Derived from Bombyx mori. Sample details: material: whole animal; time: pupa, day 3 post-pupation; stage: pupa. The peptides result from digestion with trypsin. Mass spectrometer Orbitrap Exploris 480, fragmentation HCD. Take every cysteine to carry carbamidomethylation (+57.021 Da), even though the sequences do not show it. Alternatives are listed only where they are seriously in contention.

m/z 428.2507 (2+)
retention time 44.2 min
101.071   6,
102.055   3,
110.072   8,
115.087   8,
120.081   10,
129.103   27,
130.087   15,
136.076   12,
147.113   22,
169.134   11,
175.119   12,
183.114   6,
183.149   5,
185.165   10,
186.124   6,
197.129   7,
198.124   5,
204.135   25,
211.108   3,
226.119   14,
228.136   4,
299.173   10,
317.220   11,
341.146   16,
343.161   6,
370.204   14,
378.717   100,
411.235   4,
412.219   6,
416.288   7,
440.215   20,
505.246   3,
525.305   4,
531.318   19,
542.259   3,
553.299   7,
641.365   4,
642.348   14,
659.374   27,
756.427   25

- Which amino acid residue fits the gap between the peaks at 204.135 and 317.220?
  A difference of 113.085 is observed; it matches leucine or isoleucine (L/I), residue mass 113.084.

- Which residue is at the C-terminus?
  Lysine, K.

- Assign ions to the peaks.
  {"147.113": "y1 +K", "204.135": "y2 +G", "317.220": "y3 +L", "416.288": "y4 +V", "531.318": "y5 +D", "659.374": "y6 +Q", "756.427": "y7 +P", "378.717": "y7++", "197.129": "b2 +VP", "440.215": "b4 +QD", "129.103": "y1-H2O", "130.087": "y1-NH3", "186.124": "y2-H2O", "641.365": "y6-H2O", "642.348": "y6-NH3", "370.204": "y7-NH3++", "169.134": "a2", "412.219": "a4", "198.124": "PQ-CO internal", "226.119": "PQ internal", "341.146": "PQD internal", "343.161": "QDV internal", "553.299": "PQDVL internal", "101.071": "Q immonium"}

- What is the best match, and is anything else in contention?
  VPQDVLGK, probability 99%

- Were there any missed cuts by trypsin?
  The peptide contains none.